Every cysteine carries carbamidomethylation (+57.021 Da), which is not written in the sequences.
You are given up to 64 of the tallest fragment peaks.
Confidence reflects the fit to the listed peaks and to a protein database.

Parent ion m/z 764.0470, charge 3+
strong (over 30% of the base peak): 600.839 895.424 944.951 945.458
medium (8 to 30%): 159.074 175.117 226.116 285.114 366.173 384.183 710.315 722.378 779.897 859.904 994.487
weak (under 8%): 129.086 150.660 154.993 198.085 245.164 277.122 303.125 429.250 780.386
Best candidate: GTGSVVACDQDPNTRYPVVVR, 90%
Modifications: only the fixed ones | Molecular formula: C96H156N30O33S | Monoisotopic mass: 2289.1172 Da | Mass error: +0.9 ppm | Explained intensity: 85% | Bonds covered: 9 of 20 | Neutral mass: 2289.119 Da
Fragment annotation: 175.12 -> y1 +R, 600.84 -> y10++, 722.38 -> y12++ +QD, 779.90 -> y13++ +D, 859.90 -> y14++ +C, 895.42 -> y15++ +A, 944.95 -> y16++ +V, 994.49 -> y17++ +V, 159.07 -> b2 +GT, 303.13 -> b4 +GS, 198.09 -> b3-H2O, 285.11 -> b4-H2O, 384.18 -> b5-H2O, 945.46 -> y16++ iso1

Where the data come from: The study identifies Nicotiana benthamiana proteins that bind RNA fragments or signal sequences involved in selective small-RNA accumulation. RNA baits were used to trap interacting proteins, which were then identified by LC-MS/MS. Sample details: organism: Nicotiana benthamiana. The peptides result from digestion with trypsin. Data were collected with HCD fragmentation on Orbitrap Exploris 480.